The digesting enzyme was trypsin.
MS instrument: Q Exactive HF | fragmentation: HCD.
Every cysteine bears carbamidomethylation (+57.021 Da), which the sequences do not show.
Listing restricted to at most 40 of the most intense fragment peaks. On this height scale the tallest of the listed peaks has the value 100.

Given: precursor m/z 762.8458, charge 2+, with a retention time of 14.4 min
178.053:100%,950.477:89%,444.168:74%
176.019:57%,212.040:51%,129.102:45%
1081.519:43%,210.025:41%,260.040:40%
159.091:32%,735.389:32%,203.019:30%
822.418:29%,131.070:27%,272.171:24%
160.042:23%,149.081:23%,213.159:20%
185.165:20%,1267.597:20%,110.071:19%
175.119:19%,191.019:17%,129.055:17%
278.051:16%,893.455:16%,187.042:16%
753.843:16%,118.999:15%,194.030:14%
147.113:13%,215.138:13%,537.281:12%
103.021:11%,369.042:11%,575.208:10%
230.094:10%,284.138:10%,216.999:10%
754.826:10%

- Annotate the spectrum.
  - y1, 175.119
- y2, 272.171
- y6, 735.389
- y7, 822.418
- y8, 893.455
- y9, 950.477
- y10, 1081.519
- y11, 1267.597
- b3, 444.168
- b4, 575.208
- a2, 230.094
- precursor-H2O++, 753.843
- int PW, 284.138
- imm(H), 110.071
- imm(W), 159.091

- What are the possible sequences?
  CPWMGASPTHQPR
Match confidence: almost certain

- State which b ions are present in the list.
  b3 and b4.

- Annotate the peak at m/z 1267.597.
  At m/z 1267.597: y11, corresponding to the last 11 residues (WMGASPTHQPR), charge 1+.